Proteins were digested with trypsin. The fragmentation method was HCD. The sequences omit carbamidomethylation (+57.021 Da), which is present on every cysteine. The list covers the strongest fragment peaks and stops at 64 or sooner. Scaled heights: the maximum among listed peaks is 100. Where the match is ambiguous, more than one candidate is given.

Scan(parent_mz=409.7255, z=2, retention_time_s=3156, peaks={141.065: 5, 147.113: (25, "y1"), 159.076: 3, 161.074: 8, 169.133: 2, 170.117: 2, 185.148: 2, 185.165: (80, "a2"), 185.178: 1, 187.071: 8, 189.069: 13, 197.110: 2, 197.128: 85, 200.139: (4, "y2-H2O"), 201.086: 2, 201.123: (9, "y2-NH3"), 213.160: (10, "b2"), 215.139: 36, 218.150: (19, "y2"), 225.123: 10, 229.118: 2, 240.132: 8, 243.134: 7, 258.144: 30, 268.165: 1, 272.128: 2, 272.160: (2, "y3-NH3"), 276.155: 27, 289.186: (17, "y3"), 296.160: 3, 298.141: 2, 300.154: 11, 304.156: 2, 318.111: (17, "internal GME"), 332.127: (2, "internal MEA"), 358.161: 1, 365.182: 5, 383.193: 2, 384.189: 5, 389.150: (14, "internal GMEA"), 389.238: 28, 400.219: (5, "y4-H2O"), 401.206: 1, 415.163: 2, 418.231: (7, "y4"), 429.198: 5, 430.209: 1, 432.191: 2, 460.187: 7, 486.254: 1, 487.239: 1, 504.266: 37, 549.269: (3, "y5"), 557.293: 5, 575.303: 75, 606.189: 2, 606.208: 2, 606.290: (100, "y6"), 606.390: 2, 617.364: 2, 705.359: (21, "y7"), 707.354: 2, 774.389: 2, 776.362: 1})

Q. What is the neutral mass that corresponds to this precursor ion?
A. 817.436 Da, calculated as (m/z − 1.00728) × 2.

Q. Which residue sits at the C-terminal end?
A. Lysine, i.e. K.

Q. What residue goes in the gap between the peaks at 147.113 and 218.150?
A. gap=71.037; residue=alanine (A); residue mass=71.037

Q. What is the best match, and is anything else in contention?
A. LVGMEAAK
Estimated confidence: 99%

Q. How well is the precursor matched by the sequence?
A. m/z calculated: 409.7257. Resulting error: -0.4 ppm.

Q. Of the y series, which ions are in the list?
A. y1, y2, y3, y4, y5, y6 and y7.